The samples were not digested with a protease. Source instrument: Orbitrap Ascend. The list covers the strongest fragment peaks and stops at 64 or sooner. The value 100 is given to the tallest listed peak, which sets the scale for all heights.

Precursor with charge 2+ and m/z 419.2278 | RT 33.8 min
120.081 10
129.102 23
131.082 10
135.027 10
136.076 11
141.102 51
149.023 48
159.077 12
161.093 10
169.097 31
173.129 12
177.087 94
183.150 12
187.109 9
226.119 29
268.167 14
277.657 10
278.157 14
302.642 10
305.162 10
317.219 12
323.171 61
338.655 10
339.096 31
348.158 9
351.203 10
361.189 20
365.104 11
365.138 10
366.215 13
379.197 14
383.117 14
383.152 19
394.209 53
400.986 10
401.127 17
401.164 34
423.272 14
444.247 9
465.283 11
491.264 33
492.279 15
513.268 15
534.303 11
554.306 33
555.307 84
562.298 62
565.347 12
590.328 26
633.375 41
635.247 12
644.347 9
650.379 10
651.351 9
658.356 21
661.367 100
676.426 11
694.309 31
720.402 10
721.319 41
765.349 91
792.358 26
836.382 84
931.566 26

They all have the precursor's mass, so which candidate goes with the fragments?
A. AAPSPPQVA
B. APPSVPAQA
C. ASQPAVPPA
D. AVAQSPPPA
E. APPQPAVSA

Choice E (APPQPAVSA). Matched b and y ions by option: 0 for A, 1 for B, 3 for C, 2 for D and 7 for E.

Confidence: 99%
Identified fragments:
mz,ion
141.10,a(2)+
159.08,y(2)-H2O+
169.10,b(2)+
177.09,y(2)+
268.17,PAV internal
323.17,PPQ internal
366.22,a(4)+
394.21,b(4)+
444.25,y(5)+
491.26,b(5)+
534.30,a(6)+
562.30,b(6)+
590.33,PPQPAV internal
633.38,a(7)+
644.35,b(7)-NH3+
651.35,y(7)-H2O+
661.37,b(7)+